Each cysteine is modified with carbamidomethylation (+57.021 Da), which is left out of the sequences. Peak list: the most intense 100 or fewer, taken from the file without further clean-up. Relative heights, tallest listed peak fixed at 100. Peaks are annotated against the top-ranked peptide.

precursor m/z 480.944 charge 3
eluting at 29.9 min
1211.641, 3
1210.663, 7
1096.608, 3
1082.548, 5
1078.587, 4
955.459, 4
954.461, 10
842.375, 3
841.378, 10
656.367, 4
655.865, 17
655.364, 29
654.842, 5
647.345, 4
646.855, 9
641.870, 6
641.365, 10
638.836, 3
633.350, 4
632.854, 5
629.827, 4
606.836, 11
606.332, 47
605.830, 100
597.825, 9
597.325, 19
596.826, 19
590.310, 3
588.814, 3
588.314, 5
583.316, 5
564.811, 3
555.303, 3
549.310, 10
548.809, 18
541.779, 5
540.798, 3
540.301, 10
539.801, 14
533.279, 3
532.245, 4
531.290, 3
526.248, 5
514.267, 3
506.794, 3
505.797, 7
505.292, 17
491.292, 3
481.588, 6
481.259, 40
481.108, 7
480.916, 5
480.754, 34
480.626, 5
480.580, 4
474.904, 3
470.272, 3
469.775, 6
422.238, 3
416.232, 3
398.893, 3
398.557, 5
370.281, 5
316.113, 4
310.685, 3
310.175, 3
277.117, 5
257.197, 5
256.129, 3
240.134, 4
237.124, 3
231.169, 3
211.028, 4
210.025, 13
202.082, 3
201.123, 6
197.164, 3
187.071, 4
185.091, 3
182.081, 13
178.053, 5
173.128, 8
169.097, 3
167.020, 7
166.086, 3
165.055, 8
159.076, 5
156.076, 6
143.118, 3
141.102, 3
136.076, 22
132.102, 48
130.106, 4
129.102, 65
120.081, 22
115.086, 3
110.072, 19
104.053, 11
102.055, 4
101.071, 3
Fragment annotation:
132.102  y1 +L
231.169  y2 +V
257.197  b2 +KK
129.102  b2(2+)
370.281  b3 +L
469.775  b8(2+)
505.292  b9(2+) +A
1096.608  b10 +S
548.809  b10(2+)
1210.663  b11 +N
605.830  b11(2+)
655.364  b12(2+) +V
539.801  b10-H2O(2+)
596.826  b11-H2O(2+)
646.855  b12-NH3(2+)
159.076  AS internal
187.071  DA internal
202.082  SN internal
316.113  DAE internal
102.055  E immonium
505.797  b9(2+) 13C
540.301  b10-H2O(2+) 13C
540.798  b10-H2O(2+) 13C2
549.310  b10(2+) 13C
597.325  b11-H2O(2+) 13C
597.825  b11-H2O(2+) 13C2
606.332  b11(2+) 13C
606.836  b11(2+) 13C2
655.865  b12(2+) 13C
656.367  b12(2+) 13C2
Leading candidate: KKLPRDAEASNVL
Estimated probability: 99%
Molecular formula: C62H109N19O20 | Monoisotopic mass: 1439.8096 Da | Organism: Homo sapiens | Termini: one end was not made by the enzyme | Order not shown by the fragments: P4-E8

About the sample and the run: Biological source: Homo sapiens. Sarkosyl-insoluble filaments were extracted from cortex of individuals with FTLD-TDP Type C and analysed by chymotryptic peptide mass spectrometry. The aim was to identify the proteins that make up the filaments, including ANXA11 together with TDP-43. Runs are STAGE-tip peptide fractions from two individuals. Sample conditions: material: prefrontal cortex, sarkosyl-insoluble filament extract; clinical group: FTLD-TDP type C; extract: sarkosyl-insoluble, chymotrypsin digest; fraction: 2. Proteins were proteolysed with chymotrypsin. Fragmentation: HCD; instrument: Q Exactive Plus.